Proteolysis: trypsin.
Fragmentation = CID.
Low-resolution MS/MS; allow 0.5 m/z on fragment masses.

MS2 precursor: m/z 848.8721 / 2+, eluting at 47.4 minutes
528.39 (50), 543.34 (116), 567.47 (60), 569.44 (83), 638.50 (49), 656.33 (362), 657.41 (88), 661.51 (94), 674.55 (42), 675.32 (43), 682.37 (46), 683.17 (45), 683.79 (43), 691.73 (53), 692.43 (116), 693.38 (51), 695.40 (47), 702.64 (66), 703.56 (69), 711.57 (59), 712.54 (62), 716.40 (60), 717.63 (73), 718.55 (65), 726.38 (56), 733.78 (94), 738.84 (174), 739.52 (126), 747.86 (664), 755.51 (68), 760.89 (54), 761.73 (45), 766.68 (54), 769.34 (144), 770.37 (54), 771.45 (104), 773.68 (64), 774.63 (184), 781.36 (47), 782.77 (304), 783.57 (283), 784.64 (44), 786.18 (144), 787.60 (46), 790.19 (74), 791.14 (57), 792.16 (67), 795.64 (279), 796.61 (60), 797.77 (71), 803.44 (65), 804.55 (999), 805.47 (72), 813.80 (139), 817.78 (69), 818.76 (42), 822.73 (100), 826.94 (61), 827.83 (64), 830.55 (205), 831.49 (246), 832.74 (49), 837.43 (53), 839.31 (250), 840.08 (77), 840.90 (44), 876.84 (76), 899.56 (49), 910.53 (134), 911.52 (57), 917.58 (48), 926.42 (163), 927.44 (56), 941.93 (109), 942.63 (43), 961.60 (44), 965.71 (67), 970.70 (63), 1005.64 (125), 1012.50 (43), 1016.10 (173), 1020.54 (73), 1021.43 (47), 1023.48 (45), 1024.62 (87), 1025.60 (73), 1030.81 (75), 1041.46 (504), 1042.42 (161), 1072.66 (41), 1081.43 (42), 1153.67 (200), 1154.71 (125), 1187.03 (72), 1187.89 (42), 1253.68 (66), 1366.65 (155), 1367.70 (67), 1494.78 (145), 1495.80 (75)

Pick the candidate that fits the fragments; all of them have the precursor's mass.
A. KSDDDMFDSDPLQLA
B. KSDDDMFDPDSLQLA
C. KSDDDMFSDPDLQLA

KSDDDMFSDPDLQLA, listed as C. b and y ions that find a matching peak: 11 for A, 9 for B and 14 for C.

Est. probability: 0.99
Annotated peaks: b5-H2O (543.34), y6-H2O (638.50), y6 (656.33), y6 isotope (657.41), b6-NH3 (675.32), b6 (692.43), b6 isotope (693.38), b13^2+ (747.86), y7 (771.45), b14^2+ (804.55), b7 (839.31), b8 (926.42), b8 isotope (927.44), y9 (1005.64), b9-H2O (1023.48), b9 (1041.46), b9 isotope (1042.42), y12 or b12 (1366.65), b13 (1494.78), b13 isotope (1495.80)